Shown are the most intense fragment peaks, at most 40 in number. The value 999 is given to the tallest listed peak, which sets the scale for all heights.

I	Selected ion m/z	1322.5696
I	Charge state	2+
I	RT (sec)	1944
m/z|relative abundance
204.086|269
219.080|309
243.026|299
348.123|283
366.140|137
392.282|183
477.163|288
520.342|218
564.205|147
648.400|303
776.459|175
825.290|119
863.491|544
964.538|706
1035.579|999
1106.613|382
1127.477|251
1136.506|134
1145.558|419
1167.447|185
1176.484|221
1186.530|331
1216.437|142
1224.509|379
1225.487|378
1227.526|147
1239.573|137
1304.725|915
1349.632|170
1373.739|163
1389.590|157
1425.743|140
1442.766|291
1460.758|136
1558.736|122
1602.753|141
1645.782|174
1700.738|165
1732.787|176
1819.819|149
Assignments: y3 +QLK(+4) 392.28, y4 +Q 520.34, y5 +Q 648.40, y6 +Q 776.46, y7 +S 863.49, y8 +T 964.54, y9 +A 1035.58, y10 +A 1106.61, y12 +PT 1304.73, y14 +SS(ph) 1558.74, y15 +S 1645.78, y16 +S 1732.79, y17 +S 1819.82, b2 +M(ox)A 219.08, b3 +E 348.12, b4 +E 477.16, b5 +S 564.21, b8 +SSS 825.29, y13-H3PO4 1373.74, y14-H3PO4 1460.76
Top candidate: M(ox)AEESSSSSSSSS(ph)PTAATSQQQQLK(+4)
ID confidence: 95%
Modified residues: oxidation on M1, phosphorylation on S13 and a SILAC label on K25
Cleavages seen: 17 of 24
Protein: Cullin-4B (CUL4B, Q13620)
Protein positions: 134-158
Precursor neutral mass: 2643.125 Da

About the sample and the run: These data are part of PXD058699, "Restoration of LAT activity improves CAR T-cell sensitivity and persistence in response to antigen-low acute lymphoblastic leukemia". Material from Homo sapiens was analysed. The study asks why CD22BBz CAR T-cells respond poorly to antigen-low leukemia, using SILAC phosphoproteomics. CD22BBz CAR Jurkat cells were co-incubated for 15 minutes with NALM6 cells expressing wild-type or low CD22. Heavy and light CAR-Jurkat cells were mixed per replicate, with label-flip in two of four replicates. Protease used: trypsin. Setup: Q Exactive HF-X, HCD.